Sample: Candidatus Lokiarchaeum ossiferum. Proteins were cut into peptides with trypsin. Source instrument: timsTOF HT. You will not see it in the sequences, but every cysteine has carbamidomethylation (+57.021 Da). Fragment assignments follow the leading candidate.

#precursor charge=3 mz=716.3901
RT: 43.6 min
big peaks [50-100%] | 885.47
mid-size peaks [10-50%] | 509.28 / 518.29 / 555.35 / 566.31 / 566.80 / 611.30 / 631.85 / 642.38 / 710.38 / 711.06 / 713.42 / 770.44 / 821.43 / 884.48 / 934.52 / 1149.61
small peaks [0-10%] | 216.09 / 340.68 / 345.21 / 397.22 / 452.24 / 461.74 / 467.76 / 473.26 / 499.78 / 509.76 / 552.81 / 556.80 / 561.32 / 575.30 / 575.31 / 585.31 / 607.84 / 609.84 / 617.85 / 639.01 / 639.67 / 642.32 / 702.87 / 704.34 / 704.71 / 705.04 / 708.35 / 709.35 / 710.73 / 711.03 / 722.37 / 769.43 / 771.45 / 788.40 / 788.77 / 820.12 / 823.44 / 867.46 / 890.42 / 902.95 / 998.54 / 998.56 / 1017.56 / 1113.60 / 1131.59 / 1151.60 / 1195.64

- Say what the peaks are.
  345.21 -> y3 | 467.76 -> b8++ | 499.78 -> y10++ | 509.28 -> b9-H2O++ | 518.29 -> b9++ | 555.35 -> y5 | 556.80 -> y11++ | 566.31 -> b10-H2O++ | 566.80 -> b10-NH3++ | 575.31 -> b10++ | 611.30 -> b5 | 631.85 -> b11++ | 642.38 -> y6 | 708.35 -> b6 | 709.35 -> b13-NH3++ | 710.38 -> prec-H2O+++ | 713.42 -> y7 | 770.44 -> y8 | 788.40 -> b15-NH3++ | 821.43 -> b7 | 867.46 -> y9-H2O | 885.47 -> y9 | 934.52 -> b8 | 998.56 -> y10 | 1017.56 -> b9-H2O | 1131.59 -> b10-H2O | 1149.61 -> b10 | 1195.64 -> y12-H2O

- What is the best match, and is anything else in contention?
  {"VLTHCPIITNIN(deam)GASPITPK": "99%"}

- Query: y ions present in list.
  y3, y5, y6, y7, y8, y9, y10 and y11.

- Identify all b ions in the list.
  b5, b6, b7, b8, b9, b10 and b11.

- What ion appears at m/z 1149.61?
  m/z 1149.61 is due to b10, that is, the first 10 residues (VLTHCPIITN), charge 1+.